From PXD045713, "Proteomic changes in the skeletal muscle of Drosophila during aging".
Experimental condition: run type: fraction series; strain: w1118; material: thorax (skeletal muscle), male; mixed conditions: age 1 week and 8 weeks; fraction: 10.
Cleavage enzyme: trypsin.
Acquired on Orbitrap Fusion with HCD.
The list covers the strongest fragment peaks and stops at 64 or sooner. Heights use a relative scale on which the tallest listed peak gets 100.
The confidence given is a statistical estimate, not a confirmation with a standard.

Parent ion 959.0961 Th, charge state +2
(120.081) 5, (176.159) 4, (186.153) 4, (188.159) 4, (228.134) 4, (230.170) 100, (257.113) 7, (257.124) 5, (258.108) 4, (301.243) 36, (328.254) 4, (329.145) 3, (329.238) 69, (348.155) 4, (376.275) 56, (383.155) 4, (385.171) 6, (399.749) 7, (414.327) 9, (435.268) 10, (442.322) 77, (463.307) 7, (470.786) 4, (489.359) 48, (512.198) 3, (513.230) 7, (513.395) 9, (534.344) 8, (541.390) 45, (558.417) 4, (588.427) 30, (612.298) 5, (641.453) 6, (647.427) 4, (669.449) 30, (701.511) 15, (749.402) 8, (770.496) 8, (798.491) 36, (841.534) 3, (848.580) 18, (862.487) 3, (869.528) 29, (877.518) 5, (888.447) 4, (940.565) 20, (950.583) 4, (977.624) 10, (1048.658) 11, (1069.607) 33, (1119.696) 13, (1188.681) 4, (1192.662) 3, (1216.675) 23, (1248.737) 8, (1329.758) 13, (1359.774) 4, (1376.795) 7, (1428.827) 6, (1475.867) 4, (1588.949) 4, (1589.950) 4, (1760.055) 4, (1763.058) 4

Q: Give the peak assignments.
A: y1 376.275, y2 489.359, y3 588.427, y4 701.511, y5 848.580, y6 977.624, y7 1048.658, y8 1119.696, y9 1248.737, y10 1376.795, y11 1475.867, y12 1588.949, b1 329.238, b2 442.322, b3 541.390, b4 669.449, b5 798.491, b6 869.528, b7 940.565, b8 1069.607, b9 1216.675, b10 1329.758, b11 1428.827, y10-NH3 1359.774, a1 301.243, a2 414.327, a3 513.395, a4 641.453, a5 770.496, a6 841.534, a9 1188.681, precursor-NH3²⁺ 950.583, internal VQ 228.134, internal QE 258.108, internal QEA 329.145, internal AEF 348.155, imm(F) 120.081, intact tag 230.170, y12 13C 1589.950

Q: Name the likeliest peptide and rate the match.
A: [TMT6plex]-VLVQEAAEFLVLK[TMT6plex]
Certainty: 0.99

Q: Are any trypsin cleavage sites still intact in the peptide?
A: No missed sites.

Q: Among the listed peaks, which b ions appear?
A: b1, b2, b3, b4, b5, b6, b7, b8, b9, b10 and b11.